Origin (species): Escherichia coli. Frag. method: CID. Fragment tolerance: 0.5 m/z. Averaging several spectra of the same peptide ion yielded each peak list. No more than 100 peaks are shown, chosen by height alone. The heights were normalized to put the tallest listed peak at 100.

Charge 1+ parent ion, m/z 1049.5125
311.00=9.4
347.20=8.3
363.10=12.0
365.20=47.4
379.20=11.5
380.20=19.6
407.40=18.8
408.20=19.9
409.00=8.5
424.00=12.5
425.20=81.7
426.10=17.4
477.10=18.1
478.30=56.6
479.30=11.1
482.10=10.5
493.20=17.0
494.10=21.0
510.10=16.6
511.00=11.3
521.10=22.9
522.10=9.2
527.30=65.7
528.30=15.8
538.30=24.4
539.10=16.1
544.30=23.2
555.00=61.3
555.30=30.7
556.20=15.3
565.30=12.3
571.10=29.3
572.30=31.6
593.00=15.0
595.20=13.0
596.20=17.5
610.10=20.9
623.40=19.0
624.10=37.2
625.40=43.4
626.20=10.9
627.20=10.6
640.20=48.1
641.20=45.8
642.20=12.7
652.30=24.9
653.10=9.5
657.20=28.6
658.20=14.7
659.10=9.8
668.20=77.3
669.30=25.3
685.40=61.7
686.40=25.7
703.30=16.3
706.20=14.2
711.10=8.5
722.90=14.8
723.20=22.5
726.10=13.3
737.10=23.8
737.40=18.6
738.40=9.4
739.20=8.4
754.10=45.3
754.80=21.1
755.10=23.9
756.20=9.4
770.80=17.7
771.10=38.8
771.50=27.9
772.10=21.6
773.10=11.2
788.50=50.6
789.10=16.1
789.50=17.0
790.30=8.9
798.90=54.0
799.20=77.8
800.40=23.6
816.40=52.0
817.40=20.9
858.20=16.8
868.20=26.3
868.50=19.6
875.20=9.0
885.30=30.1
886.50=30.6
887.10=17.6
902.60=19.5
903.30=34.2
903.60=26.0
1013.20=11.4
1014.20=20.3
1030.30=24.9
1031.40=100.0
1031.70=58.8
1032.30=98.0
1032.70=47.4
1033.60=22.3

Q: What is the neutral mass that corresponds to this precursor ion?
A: Using (m/z − 1.00728) × 1, the mass is 1048.505 Da.

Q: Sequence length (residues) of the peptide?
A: Its length is 8 residues.

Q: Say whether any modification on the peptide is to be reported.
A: No modifications to list.

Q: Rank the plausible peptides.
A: FNYFIMSK
Estimated confidence: 99%

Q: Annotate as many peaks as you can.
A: y3-H2O 347.20 | y3 365.20 | b3 425.20 | b3+i 426.10 | y4 478.30 | y4+i 479.30 | a4 544.30 | b4 572.30 | y5 625.40 | b5 685.40 | b5+i 686.40 | y6 or a6 788.50 | b6 816.40 | b6+i 817.40 | b7 903.30

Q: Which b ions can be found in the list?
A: b3, b4, b5, b6 and b7.

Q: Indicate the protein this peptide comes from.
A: Phosphoribosylaminoimidazole-succinocarboxamide synthase (purC, P0A7D7), residues 53 to 60.

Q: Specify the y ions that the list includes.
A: y3, y4 and y5.

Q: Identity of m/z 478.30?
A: m/z: 478.30 | Ion: y4 | Description: the last 4 residues (IMSK), charge 1+